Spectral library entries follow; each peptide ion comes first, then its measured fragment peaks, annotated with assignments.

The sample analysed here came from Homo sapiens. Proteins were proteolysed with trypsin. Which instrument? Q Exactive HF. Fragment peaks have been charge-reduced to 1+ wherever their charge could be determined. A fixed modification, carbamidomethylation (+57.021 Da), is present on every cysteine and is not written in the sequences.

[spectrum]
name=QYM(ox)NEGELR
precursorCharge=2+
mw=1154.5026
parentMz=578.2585
#Mass	int	assignment
101.071	8	a1
107.049	1
110.072	20
112.087	2	imm(R-NH3)
115.087	3
129.066	2
129.102	6
131.118	4
132.044	2
136.076	14	imm(Y)
138.066	2
147.113	3
158.092	2	y1-NH3
175.119	23	y1
178.134	2
198.087	2
202.086	2
203.102	2
214.884	5
217.064	3
219.113	3
223.155	20
226.082	1
226.118	4
230.081	2
244.093	2
246.123	21
247.107	21
251.150	18
257.091	4
262.085	5
264.134	19	a2
271.176	5	y2-NH3
274.118	14	b2-H2O
275.102	3	b2-NH3
288.203	44	y2
292.128	4	b2
304.176	3
330.145	3
357.156	1
358.139	8
375.166	8	b3-CH4SO
383.179	3
391.128	2	internal-M(ox)NE
399.234	1	y3-H2O
400.698	3
417.245	5	y3
421.154	3	b3-H2O
422.137	29	b3-NH3
456.256	1	y4-H2O
472.182	2
474.267	55	y4
482.229	1	y8-CH4SO++
490.219	2
491.159	6
508.187	3
514.228	3	y8++
522.219	4
528.249	1
528.739	7
536.180	2	b4-NH3
536.249	2
538.247	4
560.248	2
585.298	8	y5-H2O
601.223	4
603.309	24	y5
665.221	4	b5-NH3
672.366	2
681.332	2
682.316	2
683.297	5
699.342	3	y6-H2O
700.325	12	y6-NH3
705.334	2
717.352	55	y6
728.320	2
736.365	4
773.364	2
783.362	10
786.305	6
800.389	34	y7-CH4SO
811.356	2
819.402	5
833.391	5
847.360	8	y7-NH3
850.301	7	b7-H2O
864.387	29	y7
875.355	3
883.399	3
904.430	36
963.452	4	y8-CH4SO
1017.513	14
1027.448	4	y8
1039.446	5
1057.455	11
1073.500	100
1120.471	4
1137.498	95
1154.573	20
Confidence in the match: 0.99